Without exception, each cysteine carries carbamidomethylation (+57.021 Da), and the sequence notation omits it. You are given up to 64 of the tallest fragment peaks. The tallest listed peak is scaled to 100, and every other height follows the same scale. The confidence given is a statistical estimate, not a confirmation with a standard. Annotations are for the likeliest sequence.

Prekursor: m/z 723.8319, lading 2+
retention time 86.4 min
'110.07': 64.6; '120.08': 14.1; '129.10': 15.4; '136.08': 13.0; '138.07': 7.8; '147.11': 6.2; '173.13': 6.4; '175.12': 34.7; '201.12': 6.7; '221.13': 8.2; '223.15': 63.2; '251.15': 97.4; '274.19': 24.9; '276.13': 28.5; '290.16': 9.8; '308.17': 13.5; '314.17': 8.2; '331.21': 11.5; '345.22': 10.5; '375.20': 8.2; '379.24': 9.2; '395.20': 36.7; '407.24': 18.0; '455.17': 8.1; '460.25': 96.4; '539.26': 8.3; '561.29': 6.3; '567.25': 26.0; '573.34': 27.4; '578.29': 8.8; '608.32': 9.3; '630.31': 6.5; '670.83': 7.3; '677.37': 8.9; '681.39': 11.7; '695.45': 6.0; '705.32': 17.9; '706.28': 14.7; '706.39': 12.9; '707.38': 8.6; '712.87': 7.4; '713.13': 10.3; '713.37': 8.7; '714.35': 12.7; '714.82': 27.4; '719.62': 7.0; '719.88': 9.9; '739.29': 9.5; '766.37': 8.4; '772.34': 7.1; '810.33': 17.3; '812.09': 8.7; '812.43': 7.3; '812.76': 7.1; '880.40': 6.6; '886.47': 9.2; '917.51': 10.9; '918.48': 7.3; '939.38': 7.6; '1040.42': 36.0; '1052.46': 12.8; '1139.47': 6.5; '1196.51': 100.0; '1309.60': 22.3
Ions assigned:
* 175.12 = y1 +R
* 395.20 = y3 +YG
* 567.25 = y5 +GD
* 739.29 = y7 +GD
* 810.33 = y8 +A
* 939.38 = y9 +E
* 1040.42 = y10 +T
* 1196.51 = y12 +GV
* 1309.60 = y13 +L
* 251.15 = b2 +HL
* 308.17 = b3 +G
* 407.24 = b4 +V
* 1052.46 = b11
* 290.16 = b3-H2O
* 223.15 = a2
* 379.24 = a4
* 714.82 = prec-H2O²⁺
* 173.13 = internal-VT-CO
* 201.12 = internal-VT
* 110.07 = H immonium
* 136.08 = Y immonium
Possible sequences:
  HLGVTEAGDGDYGR (99%)
Formula: C60H91N19O23
Error: -3.0 ppm
Peptide ends: one end was not made by the enzyme

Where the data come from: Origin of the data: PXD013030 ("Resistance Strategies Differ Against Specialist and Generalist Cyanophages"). The sample: organism: Synechococcus; treatment: cyanophage infection. Proteolysis was carried out with trypsin. Spectra from Q Exactive, fragmentation method HCD.